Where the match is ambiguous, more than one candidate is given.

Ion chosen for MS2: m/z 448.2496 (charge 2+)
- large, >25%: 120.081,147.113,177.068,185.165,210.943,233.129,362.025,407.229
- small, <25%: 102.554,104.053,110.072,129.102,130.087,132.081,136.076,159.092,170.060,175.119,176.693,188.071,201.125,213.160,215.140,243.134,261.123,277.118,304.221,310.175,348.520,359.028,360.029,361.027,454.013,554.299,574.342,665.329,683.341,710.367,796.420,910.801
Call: VIEFPYK (0.99)
Mass error: -0.5 ppm; Explained intensity: 61%; Backbone bonds with an ion: 6 of 6; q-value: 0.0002; Source protein: Integrin alpha-V (ITGAV, P06756); Position in protein: 958-964; Taxon: Homo sapiens; Residues whose order the peaks leave open: none
Fragment matches: immonium F at 120.08; y1-H2O at 129.10; y1-NH3 at 130.09; immonium Y at 136.08; y1 at 147.11; a2 at 185.17; b2 at 213.16; internal IE-CO at 215.14; internal PY-CO at 233.13; internal IE at 243.13; internal PY at 261.12; internal EF at 277.12; y2 at 310.18; y3 at 407.23; y4 at 554.30; y5-H2O at 665.33; y5 at 683.34; y6 at 796.42

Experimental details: The sample comes from Homo sapiens. Proteins were digested with trypsin. Peptides were fragmented with HCD and the spectra were recorded on Q Exactive HF.